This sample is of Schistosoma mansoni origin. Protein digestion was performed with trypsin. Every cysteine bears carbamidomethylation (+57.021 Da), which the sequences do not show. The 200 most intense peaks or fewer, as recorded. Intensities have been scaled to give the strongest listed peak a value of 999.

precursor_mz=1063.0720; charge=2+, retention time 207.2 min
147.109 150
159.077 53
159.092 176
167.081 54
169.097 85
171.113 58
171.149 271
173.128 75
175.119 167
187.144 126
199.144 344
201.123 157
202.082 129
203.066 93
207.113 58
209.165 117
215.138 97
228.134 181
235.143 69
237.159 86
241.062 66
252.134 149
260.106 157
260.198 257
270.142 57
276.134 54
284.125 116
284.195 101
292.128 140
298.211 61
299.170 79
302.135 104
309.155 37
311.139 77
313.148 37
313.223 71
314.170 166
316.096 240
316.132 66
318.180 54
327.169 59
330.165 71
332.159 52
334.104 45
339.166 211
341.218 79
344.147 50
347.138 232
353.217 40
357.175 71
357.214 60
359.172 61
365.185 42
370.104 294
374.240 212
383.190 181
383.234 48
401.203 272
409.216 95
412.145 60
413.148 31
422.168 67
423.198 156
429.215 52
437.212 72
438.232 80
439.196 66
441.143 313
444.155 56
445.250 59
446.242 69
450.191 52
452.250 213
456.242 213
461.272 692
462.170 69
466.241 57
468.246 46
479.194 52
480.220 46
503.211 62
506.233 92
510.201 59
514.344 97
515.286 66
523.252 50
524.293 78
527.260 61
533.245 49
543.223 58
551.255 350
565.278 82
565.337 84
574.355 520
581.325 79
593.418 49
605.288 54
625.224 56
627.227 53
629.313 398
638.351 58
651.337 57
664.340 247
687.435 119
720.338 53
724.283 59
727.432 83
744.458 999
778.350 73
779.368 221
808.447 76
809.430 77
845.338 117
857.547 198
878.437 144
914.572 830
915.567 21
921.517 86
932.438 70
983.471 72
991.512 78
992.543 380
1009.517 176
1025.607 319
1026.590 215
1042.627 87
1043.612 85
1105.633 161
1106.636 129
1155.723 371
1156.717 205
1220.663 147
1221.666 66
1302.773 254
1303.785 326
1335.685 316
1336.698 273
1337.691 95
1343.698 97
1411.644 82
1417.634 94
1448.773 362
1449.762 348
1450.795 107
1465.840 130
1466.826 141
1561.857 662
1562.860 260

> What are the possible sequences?
VVDSMQYFLQGIGLLSNLK
How sure: secure, 99%
Other contenders: nothing close

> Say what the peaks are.
171.149  a2
199.144  b2
228.134  internal GIG
260.198  y2
284.125  internal VDS-H2O
284.195  internal IGL
299.170  internal LQG
302.135  internal VDS
314.170  b3
316.096  internal DSM-H2O
334.104  internal DSM
341.218  internal GIGL
347.138  internal SMQ
357.214  y3-NH3
374.240  y3
383.190  b4-H2O
401.203  b4
439.196  internal QYF
446.242  internal FLQG
461.272  y4
510.201  internal SMQY
574.355  y5
687.435  y6
727.432  y7-NH3
744.458  y7
857.547  y8
914.572  y9
915.567  y9 13C
1025.607  y10-NH3
1042.627  y10
1155.723  y11
1156.717  y11 13C
1302.773  y12
1303.785  y12 13C
1465.840  y13

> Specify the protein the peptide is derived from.
Ndr family, putative (A0A3Q0KBB7), residues 289 to 307.

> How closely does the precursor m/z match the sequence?
By calculation the m/z is 1063.0717, which means an error of +0.3 ppm.

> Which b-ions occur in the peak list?
b2, b3 and b4.